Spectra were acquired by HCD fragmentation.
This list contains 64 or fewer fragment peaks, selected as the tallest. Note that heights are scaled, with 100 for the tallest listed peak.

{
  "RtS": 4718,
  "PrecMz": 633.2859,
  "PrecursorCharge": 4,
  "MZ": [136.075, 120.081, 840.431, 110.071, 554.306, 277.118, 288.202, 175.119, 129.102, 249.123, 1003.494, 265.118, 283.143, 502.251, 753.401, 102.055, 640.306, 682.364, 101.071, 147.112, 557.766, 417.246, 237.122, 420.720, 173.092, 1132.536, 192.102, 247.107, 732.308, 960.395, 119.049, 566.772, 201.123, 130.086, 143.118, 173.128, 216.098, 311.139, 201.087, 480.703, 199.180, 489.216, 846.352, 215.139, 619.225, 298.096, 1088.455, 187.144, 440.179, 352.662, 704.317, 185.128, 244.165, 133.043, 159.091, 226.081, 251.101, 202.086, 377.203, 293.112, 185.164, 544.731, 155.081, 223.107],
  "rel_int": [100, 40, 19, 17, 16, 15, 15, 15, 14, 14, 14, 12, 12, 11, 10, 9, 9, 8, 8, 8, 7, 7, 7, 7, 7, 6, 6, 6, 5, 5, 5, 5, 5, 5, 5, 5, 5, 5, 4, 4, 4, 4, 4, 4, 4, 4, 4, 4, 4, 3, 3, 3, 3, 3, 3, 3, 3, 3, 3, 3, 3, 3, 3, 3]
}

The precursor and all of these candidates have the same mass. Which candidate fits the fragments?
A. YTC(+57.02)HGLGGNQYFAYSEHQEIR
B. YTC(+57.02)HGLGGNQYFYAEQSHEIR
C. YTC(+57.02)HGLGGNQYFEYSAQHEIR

The answer is C. b and y ions matched to peaks: 15 for A, 15 for B and 22 for C.

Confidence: near certain
Interpreted peaks: 136.075 is imm(Y); 120.081 is imm(F); 840.431 is y_7; 110.071 is imm(H); 554.306 is y_4; 277.118 is FE internal; 288.202 is y_2; 175.119 is y_1; 249.123 is FE-CO internal; 1003.494 is y_8; 265.118 is b_2; 283.143 is YF-CO internal; 502.251 is y_8++; 753.401 is y_6; 102.055 is imm(E); 640.306 is y_10++; 682.364 is y_5; 101.071 is imm(Q); 557.766 is y_9-H2O++; 417.246 is y_3; 237.122 is a_2; 420.720 is y_7++; 1132.536 is y_9; 247.107 is b_2-H2O; 732.308 is b_6; 960.395 is b_9; 566.772 is y_9++; 311.139 is YF internal; 480.703 is b_9++; 846.352 is b_8; 619.225 is b_5; 298.096 is C(+57.02)H internal; 1088.455 is b_10; 440.179 is YFE internal; 704.317 is a_6; 133.043 is imm(C(cam)); 251.101 is YS internal; 377.203 is y_6++; 293.112 is EY internal; 544.731 is b_10++; 223.107 is YS-CO internal